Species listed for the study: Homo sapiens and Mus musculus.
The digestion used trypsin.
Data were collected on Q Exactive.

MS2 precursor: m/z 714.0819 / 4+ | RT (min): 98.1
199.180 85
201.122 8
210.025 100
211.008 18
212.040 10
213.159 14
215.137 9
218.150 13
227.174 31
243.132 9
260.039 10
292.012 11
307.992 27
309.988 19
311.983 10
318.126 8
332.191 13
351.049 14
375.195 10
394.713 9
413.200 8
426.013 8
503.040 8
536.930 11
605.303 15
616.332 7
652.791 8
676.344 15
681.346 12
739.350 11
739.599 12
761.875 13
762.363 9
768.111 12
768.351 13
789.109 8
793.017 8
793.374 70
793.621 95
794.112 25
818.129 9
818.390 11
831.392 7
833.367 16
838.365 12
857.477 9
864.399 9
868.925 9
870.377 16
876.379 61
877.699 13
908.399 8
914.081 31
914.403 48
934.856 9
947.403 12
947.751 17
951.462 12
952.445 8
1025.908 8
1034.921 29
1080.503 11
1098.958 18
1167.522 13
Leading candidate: ILESTLKSLDEC[+57.0215]C[+57.0215]HSESSTAC[+57.0215]LNAK (99%)
Explained intensity: 34%; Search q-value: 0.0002; Protein's organism: Bos taurus; Observed mass: 2852.298 Da
Ions assigned: [(218.150, "y2"), (332.191, "y3"), (605.303, "y5"), (676.344, "y6"), (951.462, "y9"), (1080.503, "y10"), (1167.522, "y11"), (652.791, "y12²⁺"), (934.856, "y16²⁺"), (1034.921, "y18²⁺"), (1098.958, "y19²⁺"), (833.367, "y22³⁺"), (876.379, "y23³⁺"), (914.081, "y24³⁺"), (227.174, "b2"), (201.122, "y2-NH3"), (1025.908, "y18-H2O²⁺"), (199.180, "a2"), (318.126, "internal EST")]